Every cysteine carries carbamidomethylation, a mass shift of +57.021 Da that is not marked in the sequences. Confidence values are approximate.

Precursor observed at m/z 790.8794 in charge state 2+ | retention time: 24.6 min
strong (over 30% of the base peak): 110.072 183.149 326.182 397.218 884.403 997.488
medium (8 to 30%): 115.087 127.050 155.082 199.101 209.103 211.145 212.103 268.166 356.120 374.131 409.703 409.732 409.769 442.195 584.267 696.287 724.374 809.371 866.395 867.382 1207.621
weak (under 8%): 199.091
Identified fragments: {"y3 +HGI": 326.182, "y4 +A": 397.218, "y7 +NNV": 724.374, "y8 +C": 884.403, "y9 +L": 997.488, "y11 +PL": 1207.621, "b5": 374.131, "b7 +PL": 584.267, "y8-NH3": 867.382, "b5-H2O": 356.120, "int GP": 155.082, "int PL-CO": 183.149, "int AH": 209.103, "int PL": 211.145, "int GGP": 212.103, "int GPL": 268.166, "imm H": 110.072}
Candidate: GDSGGPLLCNNVAHGI (confidence 0.90)
Modified residues: only the fixed ones | Chemical formula: C65H105N21O23S | Error: +1.9 ppm | Share of listed intensity explained: 77% | Source protein: Cathepsin G (CTSG, P08311) | Measured neutral mass: 1579.744 Da

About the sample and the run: Organism: Homo sapiens. Quantitative label-free proteomics of neutrophil extracellular trap (NET) proteins released by ultra-pure neutrophils stimulated with PMA (NOX2-dependent) or the calcium ionophore A23187 (NOX2-independent) for 4 h. These runs hold NETs from three healthy donors, each stimulated with both agonists; the wider study also compares rheumatoid arthritis and lupus neutrophils. Sample conditions: material: neutrophil extracellular trap proteins (nuclease-released); treatment: PMA (phorbol 12-myristate 13-acetate); dose: 50 nM; time: 4 h stimulation; medium: RPMI 1640 with 2% human AB serum. Protein digestion was performed with trypsin. Run on Q Exactive.